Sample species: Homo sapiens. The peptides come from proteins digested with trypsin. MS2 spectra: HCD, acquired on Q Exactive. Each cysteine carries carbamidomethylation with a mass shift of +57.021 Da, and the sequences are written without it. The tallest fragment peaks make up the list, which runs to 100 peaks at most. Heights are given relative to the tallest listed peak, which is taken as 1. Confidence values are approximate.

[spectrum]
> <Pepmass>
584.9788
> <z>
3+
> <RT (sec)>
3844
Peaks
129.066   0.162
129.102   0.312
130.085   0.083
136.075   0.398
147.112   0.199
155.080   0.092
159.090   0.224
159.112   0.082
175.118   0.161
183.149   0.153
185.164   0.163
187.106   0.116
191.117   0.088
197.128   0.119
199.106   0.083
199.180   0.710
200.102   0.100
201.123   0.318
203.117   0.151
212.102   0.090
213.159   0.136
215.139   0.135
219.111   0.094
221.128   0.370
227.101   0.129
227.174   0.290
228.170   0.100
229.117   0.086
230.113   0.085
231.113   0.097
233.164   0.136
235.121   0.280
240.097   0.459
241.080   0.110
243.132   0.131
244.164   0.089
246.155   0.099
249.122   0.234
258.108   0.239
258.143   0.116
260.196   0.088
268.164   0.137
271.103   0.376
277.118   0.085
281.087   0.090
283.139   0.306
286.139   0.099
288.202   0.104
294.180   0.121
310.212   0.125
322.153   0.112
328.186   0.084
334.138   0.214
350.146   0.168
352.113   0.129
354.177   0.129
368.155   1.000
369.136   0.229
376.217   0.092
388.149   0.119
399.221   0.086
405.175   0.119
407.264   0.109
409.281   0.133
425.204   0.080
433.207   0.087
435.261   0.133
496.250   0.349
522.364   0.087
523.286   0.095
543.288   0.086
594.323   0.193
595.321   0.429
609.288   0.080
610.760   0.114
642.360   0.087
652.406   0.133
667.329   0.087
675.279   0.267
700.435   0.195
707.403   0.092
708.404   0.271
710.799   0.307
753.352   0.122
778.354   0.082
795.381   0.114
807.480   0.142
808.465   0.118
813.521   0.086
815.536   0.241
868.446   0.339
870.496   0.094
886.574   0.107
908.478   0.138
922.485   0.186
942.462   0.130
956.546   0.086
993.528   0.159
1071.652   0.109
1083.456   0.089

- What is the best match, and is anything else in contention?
  1. LLEQEFADVIVKPHD [confident, 99%]

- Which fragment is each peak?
  271.10 is y_2; 368.16 is y_3; 496.25 is y_4; 595.32 is y_5; 708.40 is y_6; 807.48 is y_7; 922.49 is y_8; 993.53 is y_9; 227.17 is b_2; 350.15 is y_3-H2O; 199.18 is a_2; 286.14 is ADV internal; 328.19 is DVI internal; 334.14 is FAD internal; 399.22 is ADVI internal; 405.18 is QEF internal; 433.21 is FADV internal